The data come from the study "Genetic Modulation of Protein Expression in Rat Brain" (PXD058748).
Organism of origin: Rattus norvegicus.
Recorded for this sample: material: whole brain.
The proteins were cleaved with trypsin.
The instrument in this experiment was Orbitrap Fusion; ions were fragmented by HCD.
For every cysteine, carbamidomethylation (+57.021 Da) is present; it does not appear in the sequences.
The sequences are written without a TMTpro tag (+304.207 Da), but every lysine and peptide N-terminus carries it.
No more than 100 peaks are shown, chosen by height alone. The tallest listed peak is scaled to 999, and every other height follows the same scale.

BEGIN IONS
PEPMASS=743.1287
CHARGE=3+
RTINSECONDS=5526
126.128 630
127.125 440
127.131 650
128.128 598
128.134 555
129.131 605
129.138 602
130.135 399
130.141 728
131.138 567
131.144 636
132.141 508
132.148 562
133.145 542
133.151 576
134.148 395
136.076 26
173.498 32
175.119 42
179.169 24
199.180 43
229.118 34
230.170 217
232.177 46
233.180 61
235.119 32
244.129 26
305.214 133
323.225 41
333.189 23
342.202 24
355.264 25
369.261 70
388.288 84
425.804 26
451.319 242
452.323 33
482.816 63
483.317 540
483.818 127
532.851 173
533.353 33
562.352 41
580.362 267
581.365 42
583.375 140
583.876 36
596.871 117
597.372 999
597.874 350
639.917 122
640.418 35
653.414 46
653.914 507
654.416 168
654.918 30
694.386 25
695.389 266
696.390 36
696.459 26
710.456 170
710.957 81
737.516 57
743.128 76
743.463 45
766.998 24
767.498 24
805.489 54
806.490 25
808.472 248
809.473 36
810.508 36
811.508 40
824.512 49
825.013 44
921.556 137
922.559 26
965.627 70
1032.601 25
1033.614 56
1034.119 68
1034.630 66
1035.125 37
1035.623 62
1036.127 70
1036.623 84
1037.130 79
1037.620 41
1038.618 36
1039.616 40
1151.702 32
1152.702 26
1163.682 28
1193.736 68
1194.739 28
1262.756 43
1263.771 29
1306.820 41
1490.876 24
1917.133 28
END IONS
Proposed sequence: KLDVEIILDEK, probability 99%
Modifications: only the fixed ones
Monoisotopic mass: 2226.3657 Da
Bond coverage: 10 of 10
From protein: mRNA cap guanine-N(7) methyltransferase (Rnmt, Q5U2U7)
Location: 64-74
Residues the ladder does not order: none
Labelled peaks: 126.128 (reporter ion), 127.125 (reporter ion), 127.131 (reporter ion), 128.128 (reporter ion), 128.134 (reporter ion), 129.131 (reporter ion), 129.138 (reporter ion), 130.135 (reporter ion), 130.141 (reporter ion), 131.138 (reporter ion), 131.144 (reporter ion), 132.141 (reporter ion), 132.148 (reporter ion), 133.145 (reporter ion), 133.151 (reporter ion), 134.148 (reporter ion), 229.118 (LD internal), 305.214 (whole tag), 342.202 (VEI internal), 369.261 (b1^2+), 425.804 (b2^2+), 451.319 (y1), 452.323 (y1 isotope), 483.317 (b3^2+), 483.818 (b3^2+ isotope), 532.851 (b4^2+), 533.353 (b4^2+ isotope), 562.352 (y2-H2O), 580.362 (y2), 581.365 (y2 isotope), 597.372 (b5^2+), 597.874 (b5^2+ isotope), 653.914 (b6^2+), 654.416 (b6^2+ isotope), 654.918 (b6^2+ 2nd isotope), 695.389 (y3), 696.390 (y3 isotope), 710.456 (b7^2+), 710.957 (b7^2+ isotope), 737.516 (b1), 743.128 (precursor^3+), 743.463 (precursor^3+ isotope), 766.998 (b8^2+), 767.498 (b8^2+ isotope), 808.472 (y4), 809.473 (y4 isotope), 824.512 (b9^2+), 825.013 (b9^2+ isotope), 921.556 (y5), 922.559 (y5 isotope), 965.627 (b3), 1163.682 (y7), 1193.736 (b5), 1194.739 (b5 isotope), 1262.756 (y8), 1306.820 (b6)